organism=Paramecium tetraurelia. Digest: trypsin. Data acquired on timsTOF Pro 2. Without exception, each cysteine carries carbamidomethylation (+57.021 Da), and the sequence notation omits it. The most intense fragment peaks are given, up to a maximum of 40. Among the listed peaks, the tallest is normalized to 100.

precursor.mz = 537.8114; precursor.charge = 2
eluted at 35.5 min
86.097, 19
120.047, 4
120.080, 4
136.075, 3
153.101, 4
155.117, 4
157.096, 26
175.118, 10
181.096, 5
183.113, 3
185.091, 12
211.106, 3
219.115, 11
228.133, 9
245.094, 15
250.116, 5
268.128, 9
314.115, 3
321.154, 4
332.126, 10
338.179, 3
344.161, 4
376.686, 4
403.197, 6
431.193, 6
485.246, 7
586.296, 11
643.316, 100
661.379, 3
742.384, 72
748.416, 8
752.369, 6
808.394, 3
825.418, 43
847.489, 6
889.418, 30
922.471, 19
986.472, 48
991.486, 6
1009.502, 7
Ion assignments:
- y6, 661.379
- y7 +S, 748.416
- y8 +V, 847.489
- b2 +LN, 228.133
- b2-NH3, 211.106
- imm L/I, 86.097
Proposed peptide: LNVSNTVLSK
Chance of being right: 90%
Modifications: none
Molecular formula: C46H83N13O16
Error: +0.2 ppm
Bonds covered: 3 of 9
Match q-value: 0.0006
Observed mass: 1073.608 Da
Residues the ladder does not order: L1-N2, N5-K10